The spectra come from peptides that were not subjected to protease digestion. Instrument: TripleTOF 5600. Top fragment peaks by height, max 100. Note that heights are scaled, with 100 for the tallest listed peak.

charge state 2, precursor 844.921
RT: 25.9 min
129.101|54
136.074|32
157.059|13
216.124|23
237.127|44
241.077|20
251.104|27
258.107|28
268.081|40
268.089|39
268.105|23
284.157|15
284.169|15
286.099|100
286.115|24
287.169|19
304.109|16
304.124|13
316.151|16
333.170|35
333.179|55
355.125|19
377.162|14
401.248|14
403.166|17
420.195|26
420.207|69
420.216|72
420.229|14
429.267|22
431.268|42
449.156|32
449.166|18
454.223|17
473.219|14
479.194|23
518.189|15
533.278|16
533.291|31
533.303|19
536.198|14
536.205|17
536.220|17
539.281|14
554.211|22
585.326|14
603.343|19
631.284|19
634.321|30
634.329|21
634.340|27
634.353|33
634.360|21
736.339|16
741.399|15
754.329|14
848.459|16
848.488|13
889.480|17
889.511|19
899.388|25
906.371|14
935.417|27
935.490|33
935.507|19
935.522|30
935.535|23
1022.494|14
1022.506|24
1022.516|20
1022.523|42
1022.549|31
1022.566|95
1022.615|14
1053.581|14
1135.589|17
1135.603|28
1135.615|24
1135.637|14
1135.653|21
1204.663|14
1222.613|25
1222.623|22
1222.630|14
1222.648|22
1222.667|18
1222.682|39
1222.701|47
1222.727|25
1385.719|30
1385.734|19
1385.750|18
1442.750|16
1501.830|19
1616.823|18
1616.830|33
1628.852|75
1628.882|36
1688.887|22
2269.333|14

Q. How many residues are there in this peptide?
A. Peptide length = 16 residues.

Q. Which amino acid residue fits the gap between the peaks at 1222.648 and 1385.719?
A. The interval measures 163.071 and matches tyrosine (Y), residue mass 163.063.

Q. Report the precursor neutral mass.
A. The calculation (m/z − 1.00728) × 2 returns 1687.827 Da.

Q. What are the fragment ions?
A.
333.179	y3 +KAD
420.207	y4 +S
533.291	y5 +L
634.340	y6 +T
848.459	y8 +TL
935.507	y9 +S
1022.549	y10 +S
1135.615	y11 +L
1222.648	y12 +S
1385.719	y13 +Y
304.109	b3 +DST
554.211	b5 +YS
754.329	b7 +LS
316.151	y3-NH3
1204.663	y12-H2O
286.099	b3-H2O
449.166	b4-H2O
536.198	b5-H2O
287.169	internal SKA
429.267	internal TLTL
136.074	imm Y

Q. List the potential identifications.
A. DSTYSLSSTLTLSKAD
Confidence: 99%
Next best: nothing close

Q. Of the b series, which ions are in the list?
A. b3, b5 and b7.

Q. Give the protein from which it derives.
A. Immunoglobulin kappa constant (IGKC, P01834), residues 63 to 78 (other genes whose proteins hold it: 1).

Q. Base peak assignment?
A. At m/z 286.099: b3-H2O, corresponding to the first 3 residues (DST), charge 1+ after loss of water.